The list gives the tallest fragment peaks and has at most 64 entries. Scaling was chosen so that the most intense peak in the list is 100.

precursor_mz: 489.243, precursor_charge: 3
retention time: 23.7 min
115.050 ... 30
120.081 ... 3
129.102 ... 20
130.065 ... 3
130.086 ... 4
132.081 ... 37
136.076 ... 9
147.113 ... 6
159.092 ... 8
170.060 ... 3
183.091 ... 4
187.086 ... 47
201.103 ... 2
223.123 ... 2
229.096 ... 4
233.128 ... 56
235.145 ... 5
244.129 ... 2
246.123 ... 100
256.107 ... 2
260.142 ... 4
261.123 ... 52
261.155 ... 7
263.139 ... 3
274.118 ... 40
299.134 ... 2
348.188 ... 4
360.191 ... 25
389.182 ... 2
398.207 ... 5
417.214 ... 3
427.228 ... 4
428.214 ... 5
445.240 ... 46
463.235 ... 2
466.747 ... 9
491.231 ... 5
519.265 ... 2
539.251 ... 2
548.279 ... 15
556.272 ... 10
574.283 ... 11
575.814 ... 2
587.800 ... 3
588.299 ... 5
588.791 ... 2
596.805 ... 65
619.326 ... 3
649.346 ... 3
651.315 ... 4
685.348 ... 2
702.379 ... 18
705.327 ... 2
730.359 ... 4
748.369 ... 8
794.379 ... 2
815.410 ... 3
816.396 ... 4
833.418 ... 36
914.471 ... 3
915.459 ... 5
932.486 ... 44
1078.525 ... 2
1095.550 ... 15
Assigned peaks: 147.113 y1, 261.155 y2, 348.188 y3, 445.240 y4, 223.123 y4^2, 574.283 y5, 702.379 y6, 833.418 y7, 417.214 y7^2, 932.486 y8, 466.747 y8^2, 1095.550 y9, 548.279 y9^2, 596.805 y10^2, 398.207 y10^3, 274.118 b2, 129.102 y1-H2O, 130.086 y1-NH3, 244.129 y2-NH3, 427.228 y4-H2O, 428.214 y4-NH3, 556.272 y5-H2O, 685.348 y6-NH3, 815.410 y7-H2O, 816.396 y7-NH3, 914.471 y8-H2O, 915.459 y8-NH3, 1078.525 y9-NH3, 587.800 y10-H2O^2, 256.107 b2-H2O, 246.123 a2, 233.128 internal-PY-CO, 235.145 internal-YV-CO, 260.142 internal-MK, 261.123 internal-PY, 263.139 internal-YV, 299.134 internal-PSN, 360.191 internal-PYV, 389.182 internal-MKE, 491.231 internal-PYVM, 619.326 internal-PYVMK, 748.369 internal-PYVMKE, 136.076 immonium Y, 159.092 immonium W, 588.299 y10-H2O^2 isotope
ID: SWPYVMKEPSNK, almost certain, 99%
Molecular formula: C67H100N16O19S
Intensity explained: 81%
Bonds covered: 10 of 11
Protein match: beta-galactosidase (Amuc_0824, B2UQC2)
Species: Akkermansia muciniphila
Precursor neutral mass: 1464.707 Da
Residues the ladder does not order: S1-W2

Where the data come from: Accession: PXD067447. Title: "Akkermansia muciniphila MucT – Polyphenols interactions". The sample was prepared from Akkermansia muciniphila ATCC BAA-835. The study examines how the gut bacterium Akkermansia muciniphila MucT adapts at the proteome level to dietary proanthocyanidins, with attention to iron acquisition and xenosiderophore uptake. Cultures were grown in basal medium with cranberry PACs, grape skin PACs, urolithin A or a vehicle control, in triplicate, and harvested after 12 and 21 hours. Experimental condition: strain: MucT (ATCC BAA-835); material: cells; medium: basal medium; treatment: vehicle control; time: 21 h. Enzyme used for proteolysis: trypsin. The fragmentation method was HCD, and the measurements were made on Orbitrap Exploris 480.